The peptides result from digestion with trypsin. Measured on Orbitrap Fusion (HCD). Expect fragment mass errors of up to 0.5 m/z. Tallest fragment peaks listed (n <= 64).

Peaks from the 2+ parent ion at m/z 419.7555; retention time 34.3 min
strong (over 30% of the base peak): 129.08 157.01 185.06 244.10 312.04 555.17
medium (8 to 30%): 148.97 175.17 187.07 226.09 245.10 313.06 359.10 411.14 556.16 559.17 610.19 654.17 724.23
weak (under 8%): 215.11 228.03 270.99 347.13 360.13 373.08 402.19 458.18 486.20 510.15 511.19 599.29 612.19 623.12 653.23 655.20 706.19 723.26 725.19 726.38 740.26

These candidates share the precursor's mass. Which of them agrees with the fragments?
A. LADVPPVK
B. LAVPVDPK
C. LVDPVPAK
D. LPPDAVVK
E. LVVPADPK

Choose B, LAVPVDPK. A count of matched b and y ions gives 3 for A, 7 for B, 2 for C, 1 for D and 4 for E.

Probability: 0.99
Peaks accounted for: 244.10 = y2 +PK | 359.10 = y3 +D | 458.18 = y4 +V | 555.17 = y5 +P | 654.17 = y6 +V | 185.06 = b2 +LA | 129.08 = y1-H2O | 226.09 = y2-H2O | 157.01 = a2 | 556.16 = y5 iso1